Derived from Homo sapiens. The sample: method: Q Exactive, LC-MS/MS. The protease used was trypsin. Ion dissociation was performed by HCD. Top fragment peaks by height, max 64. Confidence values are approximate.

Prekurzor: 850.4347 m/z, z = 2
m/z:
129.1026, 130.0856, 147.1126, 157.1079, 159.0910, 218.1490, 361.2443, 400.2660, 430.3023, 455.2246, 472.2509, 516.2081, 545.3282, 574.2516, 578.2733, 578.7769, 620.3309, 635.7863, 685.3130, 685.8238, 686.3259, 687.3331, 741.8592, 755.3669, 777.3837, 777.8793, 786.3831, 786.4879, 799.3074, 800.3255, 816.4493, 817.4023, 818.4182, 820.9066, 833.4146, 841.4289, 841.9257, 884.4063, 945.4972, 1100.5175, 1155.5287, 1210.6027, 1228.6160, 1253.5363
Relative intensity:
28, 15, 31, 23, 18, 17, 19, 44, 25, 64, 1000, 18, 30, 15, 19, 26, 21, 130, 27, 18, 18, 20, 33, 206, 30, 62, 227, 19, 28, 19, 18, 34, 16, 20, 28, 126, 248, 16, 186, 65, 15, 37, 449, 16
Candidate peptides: {"RSLDPADERDDVLAK": "confident, 99%"}
Theoretical neutral mass: 1698.8537 Da; Error: +0.7 ppm; Explained intensity: 79%; Species: Homo sapiens; Measured neutral mass: 1698.855 Da; Order not shown by the fragments: R1-D4, P5-D7, R9-D10
Fragment assignments: 129.1026 (y1-H2O), 130.0856 (y1-NH3), 147.1126 (y1), 218.1490 (y2), 430.3023 (y4), 455.2246 (b4-NH3), 472.2509 (b4), 545.3282 (y5), 578.2733 (b10++), 578.7769 (b10++ M+1), 635.7863 (b11++), 685.3130 (b12++), 741.8592 (b13++), 755.3669 (b7), 777.3837 (b14++), 816.4493 (y7), 841.4289 (precursor-H2O++), 841.9257 (precursor-NH3++), 884.4063 (b8), 945.4972 (y8), 1155.5287 (b10), 1210.6027 (y11-H2O), 1228.6160 (y11), 1253.5363 (b11-NH3)